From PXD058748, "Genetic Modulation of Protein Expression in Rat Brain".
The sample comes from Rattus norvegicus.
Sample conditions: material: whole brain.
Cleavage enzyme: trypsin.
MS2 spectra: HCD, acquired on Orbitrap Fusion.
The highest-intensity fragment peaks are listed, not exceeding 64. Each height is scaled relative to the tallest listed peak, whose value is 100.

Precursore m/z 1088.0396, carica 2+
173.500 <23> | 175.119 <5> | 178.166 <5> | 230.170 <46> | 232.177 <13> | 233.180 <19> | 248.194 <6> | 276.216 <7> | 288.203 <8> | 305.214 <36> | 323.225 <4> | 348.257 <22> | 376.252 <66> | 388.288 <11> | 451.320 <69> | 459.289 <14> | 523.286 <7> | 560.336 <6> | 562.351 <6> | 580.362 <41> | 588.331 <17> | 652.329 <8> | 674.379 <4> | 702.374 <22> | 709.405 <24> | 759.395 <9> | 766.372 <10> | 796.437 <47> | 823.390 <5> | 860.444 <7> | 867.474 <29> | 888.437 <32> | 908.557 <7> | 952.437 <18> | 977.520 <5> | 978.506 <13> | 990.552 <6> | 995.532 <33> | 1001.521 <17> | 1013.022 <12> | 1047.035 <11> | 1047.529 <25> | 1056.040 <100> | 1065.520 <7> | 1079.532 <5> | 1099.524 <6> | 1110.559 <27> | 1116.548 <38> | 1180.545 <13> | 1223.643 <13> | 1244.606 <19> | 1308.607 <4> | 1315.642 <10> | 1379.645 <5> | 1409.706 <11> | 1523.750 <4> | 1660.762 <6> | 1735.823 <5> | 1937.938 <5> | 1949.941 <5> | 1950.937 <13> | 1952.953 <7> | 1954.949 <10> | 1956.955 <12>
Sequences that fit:
- (+304.21)-AM(+15.99)ENGEIDQASEEK(+304.21), firm
Monoisotopic mass: 2174.0658 Da | Precursor mass error: -0.5 ppm | Protein: Oxysterol-binding protein-related protein 1 (Osbpl1a, Q8K4M9) | Residues: 880-893 | Organism: Rattus norvegicus | Measured neutral mass: 2174.065 Da
Interpreted peaks: 451.320 (y1), 580.362 (y2), 709.405 (y3), 796.437 (y4), 867.474 (y5), 995.532 (y6), 1110.559 (y7), 1223.643 (y8), 1409.706 (y10), 1523.750 (y11), 376.252 (b1), 523.286 (b2), 652.329 (b3), 766.372 (b4), 823.390 (b5), 952.437 (b6), 1065.520 (b7), 1180.545 (b8), 1308.607 (b9), 1379.645 (b10), 562.351 (y2-H2O), 977.520 (y6-H2O), 978.506 (y6-NH3), 1735.823 (y13-CH4SO), 459.289 (b2-CH4SO), 588.331 (b3-CH4SO), 702.374 (b4-CH4SO), 759.395 (b5-CH4SO), 888.437 (b6-CH4SO), 1001.521 (b7-CH4SO), 1116.548 (b8-CH4SO), 1244.606 (b9-CH4SO), 1315.642 (b10-CH4SO), 1660.762 (b13-CH4SO), 348.257 (a1), 1056.040 (p-CH4SO++), 1079.532 (p-NH3++), 305.214 (whole tag)